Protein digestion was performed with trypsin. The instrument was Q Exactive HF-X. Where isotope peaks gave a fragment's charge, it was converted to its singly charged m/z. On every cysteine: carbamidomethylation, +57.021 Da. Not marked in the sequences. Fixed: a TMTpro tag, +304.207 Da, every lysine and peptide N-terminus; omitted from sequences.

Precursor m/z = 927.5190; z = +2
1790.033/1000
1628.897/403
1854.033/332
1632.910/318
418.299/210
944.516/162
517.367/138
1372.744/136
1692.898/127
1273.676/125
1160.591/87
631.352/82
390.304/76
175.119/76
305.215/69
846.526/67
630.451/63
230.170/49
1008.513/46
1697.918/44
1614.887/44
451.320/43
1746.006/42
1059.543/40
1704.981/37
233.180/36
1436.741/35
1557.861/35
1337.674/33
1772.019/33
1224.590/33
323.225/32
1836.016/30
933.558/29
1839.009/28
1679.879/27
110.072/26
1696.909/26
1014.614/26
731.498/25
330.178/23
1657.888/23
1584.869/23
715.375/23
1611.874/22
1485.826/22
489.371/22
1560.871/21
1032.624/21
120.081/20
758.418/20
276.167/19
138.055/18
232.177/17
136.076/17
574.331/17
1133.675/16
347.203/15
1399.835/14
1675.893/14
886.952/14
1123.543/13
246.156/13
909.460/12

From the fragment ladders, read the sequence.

The precursor at m/z 927.5190, charge 2+, has a neutral mass of 1853.023 Da.

y ions in order from the C-terminus, measured from water plus a proton (19.018):
y1 175.119: +156.101 = R
y2 246.156: +71.037 = A
y3 347.203: +101.047 = T
y5 574.331: +227.128 = a gap, perhaps A + R, or L/I + N, or Q + V
y(n) 1008.513: +434.182 = residues left unassigned
y(n) 1123.543: +115.030 = D
y(n) 1224.590: +101.047 = T
y(n) 1337.674: +113.084 = L/I
y(n) 1436.741: +99.067 = V
Difference between MH+ and the last y ion: 417.29 = L/I with the terminal +304.21

b series, read from the N-terminus, beginning at a proton (1.007):
b1 418.299: +417.292 = L/I with the terminal +304.21
b2 517.367: +99.068 = V
b3 630.451: +113.084 = L/I
b4 731.498: +101.047 = T
b5 846.526: +115.028 = D
b6 933.558: +87.032 = S
b7 1032.624: +99.066 = V
b8 1133.675: +101.051 = T

b 1133.675 plus y 574.331 differs from the neutral mass plus two protons by 147.03 = M(+15.99)

These singly charged ions give only part of the sequence: LVLTDSVTM(ox){227.128}TAR. L stands for leucine or isoleucine, which have the same mass.

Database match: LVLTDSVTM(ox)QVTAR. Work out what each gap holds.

Gap 227.128 -> QV (227.127)
Its calculated mass is 1853.025 Da, and the precursor gives 1853.023.

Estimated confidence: 99%
Ions assigned: 175.119 = y1; 246.156 = y2; 305.215 = cleaved tag; 330.178 = y3-NH3; 347.203 = y3; 390.304 = a1; 418.299 = b1; 489.371 = a2; 517.367 = b2; 574.331 = y5; 630.451 = b3; 731.498 = b4; 758.418 = y7-CH4SO; 846.526 = b5; 933.558 = b6; 944.516 = y9-CH4SO; 1008.513 = y9; 1014.614 = b7-H2O; 1032.624 = b7; 1059.543 = y10-CH4SO; 1123.543 = y10; 1133.675 = b8; 1160.591 = y11-CH4SO; 1224.590 = y11; 1273.676 = y12-CH4SO; 1337.674 = y12; 1372.744 = y13-CH4SO; 1436.741 = y13; 1854.033 = prec